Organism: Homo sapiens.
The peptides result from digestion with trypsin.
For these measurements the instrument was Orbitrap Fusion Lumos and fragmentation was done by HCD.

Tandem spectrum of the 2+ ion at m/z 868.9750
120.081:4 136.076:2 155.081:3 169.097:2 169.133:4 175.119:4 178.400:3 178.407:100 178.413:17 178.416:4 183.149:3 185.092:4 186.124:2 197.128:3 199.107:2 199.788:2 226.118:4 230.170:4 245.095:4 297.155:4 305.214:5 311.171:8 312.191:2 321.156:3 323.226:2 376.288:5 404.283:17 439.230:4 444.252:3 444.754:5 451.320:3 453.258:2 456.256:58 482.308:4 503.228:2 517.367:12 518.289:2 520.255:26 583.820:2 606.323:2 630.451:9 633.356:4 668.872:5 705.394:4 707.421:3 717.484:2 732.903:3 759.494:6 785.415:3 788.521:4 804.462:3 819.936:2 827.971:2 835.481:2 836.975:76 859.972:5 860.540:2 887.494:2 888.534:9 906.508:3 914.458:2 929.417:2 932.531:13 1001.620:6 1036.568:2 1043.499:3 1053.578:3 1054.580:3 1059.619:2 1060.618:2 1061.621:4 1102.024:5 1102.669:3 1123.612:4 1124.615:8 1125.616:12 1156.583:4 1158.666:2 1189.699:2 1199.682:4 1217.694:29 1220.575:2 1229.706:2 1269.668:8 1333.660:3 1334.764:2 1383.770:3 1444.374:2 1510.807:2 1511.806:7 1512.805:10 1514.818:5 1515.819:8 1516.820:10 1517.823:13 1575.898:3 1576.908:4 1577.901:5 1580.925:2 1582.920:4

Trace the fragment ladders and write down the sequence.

Precursor record: m/z 868.9750 | charge 2+ | neutral mass 1735.935 Da.

The y series is read from the C-terminus and starts from water plus a proton (19.018):
y1 175.119: +156.101 = R
y ion 520.255: +345.136 = an open gap
y ion 1220.575: +700.320 = an open gap
y ion 1333.660: +113.085 = L/I
What is left from the last y ion to MH+: 403.28 = V with the terminal +304.21

b ladder, starting at 1.007 for a proton, read from the N-terminus:
b1 404.283: +403.276 = V with the terminal +304.21
b2 517.367: +113.084 = L/I
b3 630.451: +113.084 = L/I
b4 759.494: +129.043 = E
b5 888.534: +129.040 = E
b6 1001.620: +113.086 = L/I
b7 1102.669: +101.049 = T
b8 1217.694: +115.025 = D

That gives [+304.2071]-VLLEELTD[345.136 Da]R; these steps do not settle the rest. Any L could be I.

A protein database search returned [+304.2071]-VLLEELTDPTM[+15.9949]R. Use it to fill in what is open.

345.136 = PTM[+15.9949] (calculated 345.136)
The peptide's calculated mass is 1735.935 Da.

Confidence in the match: 99%
Assignments: y1 at 175.119 | whole tag at 305.214 | a1 at 376.288 | b1 at 404.283 | y4-CH4SO at 456.256 | y4-NH3 at 503.228 | b2 at 517.367 | y4 at 520.255 | b3 at 630.451 | b4 at 759.494 | y7-CH4SO at 785.415 | precursor-CH4SO²⁺ at 836.975 | precursor-H2O²⁺ at 859.972 | a5 at 860.540 | b5 at 888.534 | y8-CH4SO at 914.458 | b6 at 1001.620 | y9-CH4SO at 1043.499 | b7 at 1102.669 | y10-CH4SO at 1156.583 | a8 at 1189.699 | b8-H2O at 1199.682 | b8 at 1217.694 | y10 at 1220.575 | y11-CH4SO at 1269.668 | y11 at 1333.660